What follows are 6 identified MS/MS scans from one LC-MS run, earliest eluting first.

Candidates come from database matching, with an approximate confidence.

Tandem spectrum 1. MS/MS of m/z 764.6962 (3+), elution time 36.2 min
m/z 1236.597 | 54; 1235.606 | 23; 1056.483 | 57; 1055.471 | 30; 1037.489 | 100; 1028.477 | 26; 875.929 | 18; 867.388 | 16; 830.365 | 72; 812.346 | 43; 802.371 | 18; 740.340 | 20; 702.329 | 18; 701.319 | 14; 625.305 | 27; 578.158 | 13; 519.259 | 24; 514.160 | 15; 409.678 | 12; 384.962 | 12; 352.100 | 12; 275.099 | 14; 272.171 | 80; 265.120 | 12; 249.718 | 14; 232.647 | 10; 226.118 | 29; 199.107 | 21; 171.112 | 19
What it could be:
* EADRTQEPQPTPTVDSHEPR picked at isotope +2 [fairly confident]
Peaks accounted for: 171.112 is PT-CO internal, 199.107 is PT internal, 226.118 is PQ internal, 272.171 is y2, 519.259 is y9²⁺, 625.305 is y5, 701.319 is b6, 740.340 is y6, 802.371 is a7, 812.346 is b7-H2O, 830.365 is b7, 1037.489 is y9, 1055.471 is b9, 1056.483 is b9 iso1, 1235.606 is y11

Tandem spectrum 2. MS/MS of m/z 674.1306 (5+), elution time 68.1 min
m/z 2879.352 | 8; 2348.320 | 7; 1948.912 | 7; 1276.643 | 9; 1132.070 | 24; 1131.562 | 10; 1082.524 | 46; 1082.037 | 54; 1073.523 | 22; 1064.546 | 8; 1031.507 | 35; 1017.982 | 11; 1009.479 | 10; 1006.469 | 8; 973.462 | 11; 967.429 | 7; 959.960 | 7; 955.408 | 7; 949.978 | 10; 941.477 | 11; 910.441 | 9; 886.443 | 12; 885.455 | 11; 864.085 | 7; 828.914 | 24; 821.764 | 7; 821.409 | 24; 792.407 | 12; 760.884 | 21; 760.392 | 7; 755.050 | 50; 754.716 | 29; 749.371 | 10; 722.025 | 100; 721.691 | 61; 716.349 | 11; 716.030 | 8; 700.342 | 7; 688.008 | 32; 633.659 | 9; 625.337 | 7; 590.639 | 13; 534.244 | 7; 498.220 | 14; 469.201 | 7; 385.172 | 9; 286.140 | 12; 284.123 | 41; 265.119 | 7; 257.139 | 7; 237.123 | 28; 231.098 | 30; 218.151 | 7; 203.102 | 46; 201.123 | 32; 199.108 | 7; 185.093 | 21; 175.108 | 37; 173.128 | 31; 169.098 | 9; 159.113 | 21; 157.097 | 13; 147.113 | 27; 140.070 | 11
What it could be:
* TTTETPADSSLVTYELHSRPEQDRFSQAAK picked at isotope +1 [fairly confident]
Peaks accounted for: 147.113 is y1, 169.098 is PA internal, 175.108 is a2, 185.093 is b2-H2O, 199.108 is TP internal, 201.123 is y2-NH3, 203.102 is b2, 218.151 is y2, 231.098 is TE internal, 237.123 is TY-CO internal, 265.119 is TY internal, 284.123 is PAD internal, 286.140 is b3-H2O, 385.172 is TPAD internal, 534.244 is b5, 590.639 is y15³⁺, 633.659 is y16³⁺, 688.008 is y17³⁺, 721.691 is y18³⁺, 722.025 is y18³⁺ iso1, 754.716 is y19³⁺, 755.050 is y19³⁺ iso1, 760.392 is y13²⁺, 792.407 is y20³⁺, 821.409 is y21³⁺, 828.914 is y14²⁺, 885.455 is y15²⁺, 941.477 is y16-NH3²⁺, 949.978 is y16²⁺, 1031.507 is y17²⁺, 1073.523 is y18-NH3²⁺, 1082.037 is y18²⁺, 1131.562 is y19²⁺, 1132.070 is y19²⁺ iso1, 1276.643 is y11

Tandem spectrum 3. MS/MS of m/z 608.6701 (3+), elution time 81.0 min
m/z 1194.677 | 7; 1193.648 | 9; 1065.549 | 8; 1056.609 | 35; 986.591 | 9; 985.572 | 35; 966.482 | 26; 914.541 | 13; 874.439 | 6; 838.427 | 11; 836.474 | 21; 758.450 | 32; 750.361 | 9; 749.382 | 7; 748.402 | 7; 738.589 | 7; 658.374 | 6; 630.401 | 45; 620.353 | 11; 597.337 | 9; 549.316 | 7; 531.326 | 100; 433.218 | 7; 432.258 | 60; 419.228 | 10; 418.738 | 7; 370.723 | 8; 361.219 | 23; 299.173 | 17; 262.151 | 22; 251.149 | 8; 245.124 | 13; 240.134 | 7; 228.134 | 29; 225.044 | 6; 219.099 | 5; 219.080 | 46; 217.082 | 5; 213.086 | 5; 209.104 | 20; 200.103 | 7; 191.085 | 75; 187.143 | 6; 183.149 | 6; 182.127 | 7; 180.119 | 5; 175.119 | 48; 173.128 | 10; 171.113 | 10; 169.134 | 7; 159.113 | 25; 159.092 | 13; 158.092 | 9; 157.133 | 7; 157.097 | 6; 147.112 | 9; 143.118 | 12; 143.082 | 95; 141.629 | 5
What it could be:
* SMVQALHAAGVQVVAVSR picked at isotope +1 [confident]
Peaks accounted for: 143.082 is AA internal, 143.118 is VA-CO internal, 157.097 is GV internal, 158.092 is y1-NH3, 171.113 is VA internal, 175.119 is y1, 191.085 is a2, 200.103 is QA internal, 209.104 is HA internal, 219.080 is b2, 228.134 is VQ internal, 245.124 is y2-NH3, 251.149 is LH internal, 262.151 is y2, 299.173 is VQA internal, 361.219 is y3, 370.723 is y7-H2O²⁺, 432.258 is y4, 531.326 is y5, 597.337 is y12²⁺, 630.401 is y6, 749.382 is b7-H2O, 750.361 is b7-NH3, 758.450 is y7, 838.427 is b8, 914.541 is y9, 966.482 is b10, 985.572 is y10, 1056.609 is y11, 1065.549 is b11

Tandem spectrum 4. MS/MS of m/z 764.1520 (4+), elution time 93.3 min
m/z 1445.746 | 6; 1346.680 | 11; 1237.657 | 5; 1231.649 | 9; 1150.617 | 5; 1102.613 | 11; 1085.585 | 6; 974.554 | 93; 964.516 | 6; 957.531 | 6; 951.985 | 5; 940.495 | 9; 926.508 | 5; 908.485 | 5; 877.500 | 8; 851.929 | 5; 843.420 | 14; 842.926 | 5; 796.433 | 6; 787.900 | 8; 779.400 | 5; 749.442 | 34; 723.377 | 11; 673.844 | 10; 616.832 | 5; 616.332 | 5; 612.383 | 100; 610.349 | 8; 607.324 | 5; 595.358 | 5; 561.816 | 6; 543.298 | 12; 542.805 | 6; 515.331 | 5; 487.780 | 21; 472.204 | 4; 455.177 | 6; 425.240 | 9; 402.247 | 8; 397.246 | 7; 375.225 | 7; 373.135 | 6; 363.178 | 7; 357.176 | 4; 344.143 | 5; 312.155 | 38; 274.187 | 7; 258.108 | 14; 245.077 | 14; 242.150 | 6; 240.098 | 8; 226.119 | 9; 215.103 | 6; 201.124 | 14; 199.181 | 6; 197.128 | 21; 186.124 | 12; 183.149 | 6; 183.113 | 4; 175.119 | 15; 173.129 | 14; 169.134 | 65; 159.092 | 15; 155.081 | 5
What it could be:
* PVDLGKWSGPLSLQEVDEQPQHPLQVR picked at isotope +1 [confident]
Peaks accounted for: 155.081 is GP internal, 159.092 is Imm-W, 169.134 is a2, 173.129 is LS-CO internal, 175.119 is y1, 183.113 is LS-H2O internal, 186.124 is GK internal, 197.128 is b2, 201.124 is LS internal, 215.103 is VD internal, 226.119 is QP internal, 240.098 is QE-H2O internal, 242.150 is LQ internal, 245.077 is DE internal, 258.108 is QE internal, 274.187 is y2, 312.155 is b3, 344.143 is EVD internal, 357.176 is QEV internal, 363.178 is PQH internal, 373.135 is DEQ internal, 375.225 is y6²⁺, 397.246 is a4, 402.247 is y3, 425.240 is b4, 472.204 is QEVD internal, 487.780 is y8²⁺, 515.331 is y4, 543.298 is y9-NH3²⁺, 595.358 is y5-NH3, 607.324 is y10-H2O²⁺, 612.383 is y5, 616.332 is y10²⁺, 616.832 is y10²⁺ iso1, 673.844 is y11²⁺, 723.377 is y12²⁺, 749.442 is y6, 787.900 is y13²⁺, 796.433 is b7, 842.926 is y14-H2O²⁺, 843.420 is y14-NH3²⁺, 851.929 is y14²⁺, 877.500 is y7, 940.495 is b9, 951.985 is y16²⁺, 957.531 is y8-NH3, 974.554 is y8, 1102.613 is y9, 1150.617 is b11, 1231.649 is y10, 1237.657 is b12, 1346.680 is y11, 1445.746 is y12

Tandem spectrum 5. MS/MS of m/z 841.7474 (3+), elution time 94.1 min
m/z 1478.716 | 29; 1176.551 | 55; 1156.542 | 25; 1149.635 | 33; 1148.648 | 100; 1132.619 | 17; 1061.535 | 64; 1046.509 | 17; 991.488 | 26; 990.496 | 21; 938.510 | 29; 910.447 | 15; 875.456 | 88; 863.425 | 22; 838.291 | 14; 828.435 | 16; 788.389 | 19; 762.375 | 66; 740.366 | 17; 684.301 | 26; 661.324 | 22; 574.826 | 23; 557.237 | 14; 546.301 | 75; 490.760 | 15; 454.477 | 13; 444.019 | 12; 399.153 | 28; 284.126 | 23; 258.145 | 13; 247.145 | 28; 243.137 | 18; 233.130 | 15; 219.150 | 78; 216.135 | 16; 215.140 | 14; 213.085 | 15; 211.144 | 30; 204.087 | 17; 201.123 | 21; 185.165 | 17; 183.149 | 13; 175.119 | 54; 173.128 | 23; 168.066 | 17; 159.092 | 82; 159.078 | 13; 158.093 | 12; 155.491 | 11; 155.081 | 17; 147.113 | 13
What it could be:
* LPGEDWVFVSSKDADLTDAAQTR picked at isotope +2 [fairly confident]
Peaks accounted for: 155.081 is PG internal, 158.093 is y1-NH3, 159.092 is Imm-W, 175.119 is y1, 183.149 is a2, 211.144 is b2, 215.140 is LT internal, 216.135 is SK internal, 219.150 is VF-CO internal, 247.145 is VF internal, 284.126 is PGE internal, 399.153 is PGED internal, 546.301 is y5, 661.324 is y6, 684.301 is PGEDWV internal, 762.375 is y7, 875.456 is y8, 990.496 is y9, 1061.535 is y10, 1176.551 is y11, 1478.716 is y14

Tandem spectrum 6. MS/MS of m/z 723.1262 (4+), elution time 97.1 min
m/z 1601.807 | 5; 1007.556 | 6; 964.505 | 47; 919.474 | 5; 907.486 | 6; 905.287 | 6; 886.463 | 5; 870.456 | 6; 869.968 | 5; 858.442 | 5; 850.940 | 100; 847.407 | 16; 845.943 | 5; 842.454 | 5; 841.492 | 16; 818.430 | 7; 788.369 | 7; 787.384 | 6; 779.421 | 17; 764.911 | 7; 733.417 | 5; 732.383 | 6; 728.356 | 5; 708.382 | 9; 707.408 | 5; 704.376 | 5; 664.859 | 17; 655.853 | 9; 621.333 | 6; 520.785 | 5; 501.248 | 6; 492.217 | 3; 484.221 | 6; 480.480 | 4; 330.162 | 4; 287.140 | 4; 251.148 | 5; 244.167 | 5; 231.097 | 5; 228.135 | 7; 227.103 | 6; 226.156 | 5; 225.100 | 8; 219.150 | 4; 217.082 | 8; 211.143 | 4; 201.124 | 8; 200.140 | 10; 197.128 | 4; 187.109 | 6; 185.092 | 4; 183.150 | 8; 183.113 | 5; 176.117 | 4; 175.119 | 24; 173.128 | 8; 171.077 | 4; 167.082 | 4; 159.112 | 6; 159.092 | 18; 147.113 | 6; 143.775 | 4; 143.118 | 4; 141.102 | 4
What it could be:
* MRNLREINTLSISGDINLTSASHTMI picked at isotope +2 [fairly confident]
Peaks accounted for: 330.162 is y6²⁺, 501.248 is y4, 621.333 is b10²⁺, 655.853 is b11-H2O²⁺, 664.859 is b11²⁺, 764.911 is b13²⁺, 847.407 is y8, 850.940 is b15²⁺, 907.486 is b16²⁺, 919.474 is b25³⁺, 964.505 is b17²⁺

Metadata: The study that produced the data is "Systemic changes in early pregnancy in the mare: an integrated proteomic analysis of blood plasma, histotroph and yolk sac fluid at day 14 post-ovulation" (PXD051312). Organism of origin: Equus caballus. The study examines systemic proteome changes in early equine pregnancy by comparing blood plasma from pregnant and non-pregnant Thoroughbred mares at day 14 after ovulation. Plasma results were aligned with proteomes of uterine fluid (histotroph) and conceptus yolk sac fluid from 14-day pregnant mares. Proteins were digested with trypsin. Tandem mass spectra were obtained by HCD.